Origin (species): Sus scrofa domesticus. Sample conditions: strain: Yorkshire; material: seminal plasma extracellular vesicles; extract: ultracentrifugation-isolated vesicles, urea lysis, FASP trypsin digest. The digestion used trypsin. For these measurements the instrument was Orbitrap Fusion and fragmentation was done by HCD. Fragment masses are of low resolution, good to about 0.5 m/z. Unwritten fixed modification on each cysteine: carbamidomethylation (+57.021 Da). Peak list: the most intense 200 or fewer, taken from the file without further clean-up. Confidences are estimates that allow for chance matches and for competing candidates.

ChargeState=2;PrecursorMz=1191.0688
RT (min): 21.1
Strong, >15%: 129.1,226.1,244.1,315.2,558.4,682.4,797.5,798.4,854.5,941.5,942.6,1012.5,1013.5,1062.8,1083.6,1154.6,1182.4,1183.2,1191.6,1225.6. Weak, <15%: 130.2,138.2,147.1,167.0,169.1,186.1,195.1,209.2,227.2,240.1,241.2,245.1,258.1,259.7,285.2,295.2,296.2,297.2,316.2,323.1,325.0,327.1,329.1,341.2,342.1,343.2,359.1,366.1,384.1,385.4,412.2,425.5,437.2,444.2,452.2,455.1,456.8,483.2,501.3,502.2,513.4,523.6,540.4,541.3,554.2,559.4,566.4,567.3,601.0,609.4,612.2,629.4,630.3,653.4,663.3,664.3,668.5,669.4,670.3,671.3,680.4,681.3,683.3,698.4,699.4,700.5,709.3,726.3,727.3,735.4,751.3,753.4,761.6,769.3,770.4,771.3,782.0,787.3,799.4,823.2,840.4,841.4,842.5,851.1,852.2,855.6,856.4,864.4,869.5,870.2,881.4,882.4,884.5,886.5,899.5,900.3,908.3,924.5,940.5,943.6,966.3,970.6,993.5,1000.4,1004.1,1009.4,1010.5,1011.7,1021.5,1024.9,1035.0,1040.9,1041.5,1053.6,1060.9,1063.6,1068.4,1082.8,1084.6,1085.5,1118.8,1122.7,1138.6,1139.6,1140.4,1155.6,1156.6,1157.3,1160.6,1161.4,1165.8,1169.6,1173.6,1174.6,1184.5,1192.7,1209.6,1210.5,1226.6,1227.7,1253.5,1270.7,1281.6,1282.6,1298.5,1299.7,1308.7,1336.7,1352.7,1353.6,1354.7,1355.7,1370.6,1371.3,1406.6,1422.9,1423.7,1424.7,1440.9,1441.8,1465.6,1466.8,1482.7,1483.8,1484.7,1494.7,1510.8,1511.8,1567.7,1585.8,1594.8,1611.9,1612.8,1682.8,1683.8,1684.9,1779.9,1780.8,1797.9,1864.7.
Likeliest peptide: QETPKDAEQEAAAASGPAAGGEAPK
Probability: 0.99
Modified residues: none; Monoisotopic mass: 2380.1143 Da; Error: +3.7 ppm; Species: Sus scrofa; Residues the ladder does not order: Q1-E2, P4-K5, P17-A18
Peak identities: 147.1 = y1+ | 244.1 = y2+ | 315.2 = y3+ | 444.2 = y4+ | 501.3 = y5+ | 558.4 = y6+ | 629.4 = y7+ | 797.5 = y9+ | 854.5 = y10+ | 941.5 = y11+ | 1012.5 = y12+ | 1083.6 = y13+ | 1154.6 = y14+ | 1225.6 = y15+ | 1354.7 = y16+ | 1482.7 = y17+ | 1611.9 = y18+ | 1682.8 = y19+ | 1797.9 = y20+ | 1062.8 = y23++ | 258.1 = b2+ | 359.1 = b3+ | 699.4 = b6+ | 770.4 = b7+ | 899.5 = b8+ | 129.1 = y1-H2O+ | 226.1 = y2-H2O+ | 297.2 = y3-H2O+ | 483.2 = y5-H2O+ | 541.3 = y6-NH3+ | 924.5 = y11-NH3+ | 1336.7 = y16-H2O+ | 1594.8 = y18-NH3+ | 1779.9 = y20-H2O+ | 240.1 = b2-H2O+ | 341.2 = b3-H2O+ | 566.4 = b5-H2O+ | 567.3 = b5-NH3+ | 681.3 = b6-H2O+ | 753.4 = b7-NH3+ | 881.4 = b8-H2O+ | 882.4 = b8-NH3+ | 1009.4 = b9-H2O+ | 1138.6 = b10-H2O+ | 1209.6 = b11-H2O+ | 1210.5 = b11-NH3+ | 1281.6 = b12-NH3+ | 1352.7 = b13-NH3+ | 1423.7 = b14-NH3+ | 1510.8 = b15-NH3+ | 1567.7 = b16-NH3+ | 682.4 = b6-NH3+ or y8-H2O+ | 1182.4 = parent-H2O++ | 559.4 = y6+ M+1 | 630.3 = y7+ M+1 | 771.3 = b7+ M+1 | 798.4 = y9+ M+1 | 855.6 = y10+ M+1 | 900.3 = b8+ M+1 | 942.6 = y11+ M+1 | 1013.5 = y12+ M+1 | 1084.6 = y13+ M+1 | 1226.6 = y15+ M+1 | 1282.6 = b12-NH3+ M+1 | 1353.6 = b13-NH3+ M+1 | 1355.7 = y16+ M+1 | 1424.7 = b14-NH3+ M+1 | 1511.8 = b15-NH3+ M+1